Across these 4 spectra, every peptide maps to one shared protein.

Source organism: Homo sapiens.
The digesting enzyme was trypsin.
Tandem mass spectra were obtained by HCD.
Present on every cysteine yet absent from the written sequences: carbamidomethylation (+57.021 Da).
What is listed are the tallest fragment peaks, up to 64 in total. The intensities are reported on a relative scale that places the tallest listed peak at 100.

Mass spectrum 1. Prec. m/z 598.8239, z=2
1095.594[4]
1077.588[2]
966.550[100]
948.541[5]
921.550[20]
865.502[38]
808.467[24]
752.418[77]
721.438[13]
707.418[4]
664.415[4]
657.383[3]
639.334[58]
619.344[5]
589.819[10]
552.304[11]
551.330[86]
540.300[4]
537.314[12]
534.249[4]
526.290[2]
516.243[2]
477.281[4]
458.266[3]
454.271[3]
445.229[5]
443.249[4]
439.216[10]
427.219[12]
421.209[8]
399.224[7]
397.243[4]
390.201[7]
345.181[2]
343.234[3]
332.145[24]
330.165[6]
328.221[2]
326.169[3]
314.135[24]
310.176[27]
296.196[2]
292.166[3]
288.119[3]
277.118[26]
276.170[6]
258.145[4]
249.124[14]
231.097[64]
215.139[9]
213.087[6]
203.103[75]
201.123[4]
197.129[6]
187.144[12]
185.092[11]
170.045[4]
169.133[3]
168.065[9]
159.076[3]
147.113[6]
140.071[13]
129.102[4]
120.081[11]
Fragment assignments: 147.113 y1 | 310.176 y2 | 439.216 y3 | 552.304 y4 | 639.334 y5 | 752.418 y6 | 865.502 y7 | 966.550 y8 | 1095.594 y9 | 231.097 b2 | 332.145 b3 | 445.229 b4 | 129.102 y1-H2O | 292.166 y2-H2O | 421.209 y3-H2O | 948.541 y8-H2O | 1077.588 y9-H2O | 213.087 b2-H2O | 314.135 b3-H2O | 427.219 b4-H2O | 540.300 b5-H2O | 203.103 a2 | 589.819 parent-H2O^2 | 187.144 int TL-CO | 197.129 int TL-H2O | 201.123 int LS | 215.139 int TL | 328.221 int TLL | 330.165 int SLE | 443.249 int LSLE
Proposed sequence: TETLLSLEYK (secure)

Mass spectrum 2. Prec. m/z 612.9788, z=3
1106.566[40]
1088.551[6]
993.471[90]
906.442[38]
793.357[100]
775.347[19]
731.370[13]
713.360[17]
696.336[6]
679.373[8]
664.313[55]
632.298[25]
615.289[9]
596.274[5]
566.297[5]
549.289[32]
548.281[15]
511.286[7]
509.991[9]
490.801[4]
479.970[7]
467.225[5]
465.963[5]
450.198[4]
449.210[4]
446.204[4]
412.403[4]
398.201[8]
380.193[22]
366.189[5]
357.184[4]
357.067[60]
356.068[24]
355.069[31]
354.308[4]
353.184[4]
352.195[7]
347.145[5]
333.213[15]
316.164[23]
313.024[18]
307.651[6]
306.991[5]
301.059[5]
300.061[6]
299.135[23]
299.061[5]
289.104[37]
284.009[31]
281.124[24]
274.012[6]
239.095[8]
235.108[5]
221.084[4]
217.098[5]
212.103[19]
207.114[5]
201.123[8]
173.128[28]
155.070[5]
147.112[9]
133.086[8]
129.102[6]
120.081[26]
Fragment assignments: 147.112 y1 | 333.213 y3 | 549.289 y5 | 664.313 y6 | 793.357 y7 | 906.442 y8 | 993.471 y9 | 1106.566 y10 | 235.108 b2 | 632.298 b6 | 731.370 b7 | 129.102 y1-H2O | 775.347 y7-H2O | 1088.551 y10-H2O | 217.098 b2-H2O | 316.164 b3-H2O | 713.360 b7-H2O | 207.114 a2 | 173.128 int LS-CO | 201.123 int LS | 212.103 int PN | 281.124 int PNS-H2O | 299.135 int PNS | 398.201 int SVPN | 511.286 int PNSVL | 120.081 imm. F
Proposed sequence: FSVPNSVLSLEDSESVK (secure)

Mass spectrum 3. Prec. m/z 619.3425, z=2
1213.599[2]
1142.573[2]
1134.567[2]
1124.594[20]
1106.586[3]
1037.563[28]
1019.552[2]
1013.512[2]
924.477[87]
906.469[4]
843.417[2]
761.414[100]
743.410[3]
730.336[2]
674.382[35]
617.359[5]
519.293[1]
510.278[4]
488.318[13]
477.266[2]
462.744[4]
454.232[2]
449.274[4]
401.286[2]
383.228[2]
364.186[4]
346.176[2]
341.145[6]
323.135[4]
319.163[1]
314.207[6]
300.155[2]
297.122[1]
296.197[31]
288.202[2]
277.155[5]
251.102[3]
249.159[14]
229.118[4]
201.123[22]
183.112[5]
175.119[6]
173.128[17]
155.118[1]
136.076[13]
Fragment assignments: 175.119 y1 | 288.202 y2 | 401.286 y3 | 488.318 y4 | 617.359 y5 | 674.382 y6 | 761.414 y7 | 924.477 y8 | 462.744 y8^2 | 1037.563 y9 | 1124.594 y10 | 201.123 b2 | 314.207 b3 | 477.266 b4 | 743.410 y7-H2O | 906.469 y8-H2O | 454.232 y8-NH3^2 | 1019.552 y9-H2O | 510.278 y9-H2O^2 | 1106.586 y10-H2O | 183.112 b2-H2O | 296.197 b3-H2O | 173.128 a2 | 449.274 a4 | 249.159 int LY-CO | 251.102 int YS | 277.155 int LY | 346.176 int SLY-H2O | 364.186 int SLY | 136.076 imm. Y
Proposed sequence: LSLYSGESLLR (secure)

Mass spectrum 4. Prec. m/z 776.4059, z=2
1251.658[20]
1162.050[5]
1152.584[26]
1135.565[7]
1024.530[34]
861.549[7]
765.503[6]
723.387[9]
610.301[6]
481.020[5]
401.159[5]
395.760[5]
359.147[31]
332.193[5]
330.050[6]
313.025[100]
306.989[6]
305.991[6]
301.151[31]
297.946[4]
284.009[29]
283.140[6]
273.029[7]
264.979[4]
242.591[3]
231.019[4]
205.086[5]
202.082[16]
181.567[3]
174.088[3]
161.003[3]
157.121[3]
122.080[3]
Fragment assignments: 332.193 y4 | 610.301 y6 | 723.387 y7 | 1024.530 y10 | 1152.584 y11 | 1251.658 y12 | 202.082 b2 | 301.151 b3 | 1135.565 y11-NH3 | 283.140 b3-H2O | 174.088 a2
Proposed sequence: NSVVQGMILMFAGGK (secure)

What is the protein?
Uncharacterized protein C3orf20 (C3orf20, Q8ND61).

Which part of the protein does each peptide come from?
TETLLSLEYK (469-478), LSLYSGESLLR (596-606), NSVVQGMILMFAGGK (776-790), FSVPNSVLSLEDSESVK (831-847).

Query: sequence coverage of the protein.
6% of the sequence (53 out of 904 residues).